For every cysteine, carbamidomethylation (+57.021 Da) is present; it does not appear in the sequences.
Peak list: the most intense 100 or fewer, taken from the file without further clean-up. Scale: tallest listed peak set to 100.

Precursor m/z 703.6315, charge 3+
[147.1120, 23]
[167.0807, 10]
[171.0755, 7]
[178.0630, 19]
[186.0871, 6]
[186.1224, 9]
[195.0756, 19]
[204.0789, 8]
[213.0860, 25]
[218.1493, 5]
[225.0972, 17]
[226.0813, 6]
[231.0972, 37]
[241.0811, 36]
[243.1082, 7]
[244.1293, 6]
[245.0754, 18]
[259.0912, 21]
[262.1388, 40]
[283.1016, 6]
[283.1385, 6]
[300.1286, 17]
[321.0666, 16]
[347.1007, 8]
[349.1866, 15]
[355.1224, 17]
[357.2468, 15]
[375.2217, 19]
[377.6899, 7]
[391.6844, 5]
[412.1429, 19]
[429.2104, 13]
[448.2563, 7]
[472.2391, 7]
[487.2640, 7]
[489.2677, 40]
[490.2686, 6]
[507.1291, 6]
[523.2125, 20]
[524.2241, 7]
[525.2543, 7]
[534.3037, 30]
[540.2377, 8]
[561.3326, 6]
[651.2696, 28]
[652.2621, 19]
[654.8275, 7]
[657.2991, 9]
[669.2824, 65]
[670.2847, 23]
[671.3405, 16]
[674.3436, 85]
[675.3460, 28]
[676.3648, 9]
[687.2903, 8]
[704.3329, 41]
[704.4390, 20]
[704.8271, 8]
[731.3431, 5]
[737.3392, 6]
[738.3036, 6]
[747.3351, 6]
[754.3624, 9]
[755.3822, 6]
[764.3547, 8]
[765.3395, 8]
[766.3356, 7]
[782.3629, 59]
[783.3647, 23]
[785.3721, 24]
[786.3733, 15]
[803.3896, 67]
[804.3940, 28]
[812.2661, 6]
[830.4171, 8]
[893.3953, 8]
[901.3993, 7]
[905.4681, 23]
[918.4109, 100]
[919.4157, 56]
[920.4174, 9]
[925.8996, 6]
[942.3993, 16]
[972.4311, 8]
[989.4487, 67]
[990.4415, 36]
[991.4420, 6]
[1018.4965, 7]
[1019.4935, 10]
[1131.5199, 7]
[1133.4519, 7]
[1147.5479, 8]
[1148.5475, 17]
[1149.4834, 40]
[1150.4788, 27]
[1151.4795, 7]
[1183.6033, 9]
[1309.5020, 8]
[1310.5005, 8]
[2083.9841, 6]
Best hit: EENGKEICCADEGQNLDK (confidence 99%)
Modifications: only the fixed ones; Molecular formula: C82H133N25O36S2; Calculated mass: 2107.8786 Da; Mass error: -2.8 ppm; Explained intensity: 65%; Cleavages seen: 12 of 17; Measured neutral mass: 2107.873 Da; Order not fixed by the main ion series: N3-E6, G13-Q14
Labelled peaks:
918.41 → y8
674.34 → y6
803.39 → y7
989.45 → y9
669.28 → b6-H2O
782.36 → b7-H2O
919.42 → y8 M+1
262.14 → y2
1149.48 → y10
489.27 → y4
231.10 → a2
241.08 → b2-H2O
804.39 → y7 M+1
675.35 → y6 M+1
1150.48 → y10 M+1
785.37 → y7-H2O
670.28 → b6-H2O M+1
147.11 → y1
783.36 → b7-H2O M+1
259.09 → b2
375.22 → y3
412.14 → b4-H2O
245.08 → internal-DE
300.13 → internal-GQN
355.12 → b3-H2O
942.40 → b8-H2O
321.07 → internal-CC
786.37 → y7-H2O M+1
429.21 → internal-ENGK
186.12 → internal-GK
920.42 → y8 M+2
347.10 → internal-CAD
1310.50 → y11 M+1
687.29 → b6
540.24 → b5-H2O
972.43 → y9-NH3
1309.50 → y11
472.24 → y4-NH3
243.11 → internal-QN
1151.48 → y10 M+2
925.90 → y16++
507.13 → internal-CCAD
244.13 → y2-H2O
186.09 → internal-GQ
490.27 → y4 M+1
391.68 → b7-H2O++

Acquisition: The origin of the sample is Mytilus edulis. Conditions of this sample: material: digestive gland mitochondria; extract: phosphoprotein enrichment; treatment: normoxic control. Protease used: trypsin. For these measurements the instrument was Q Exactive.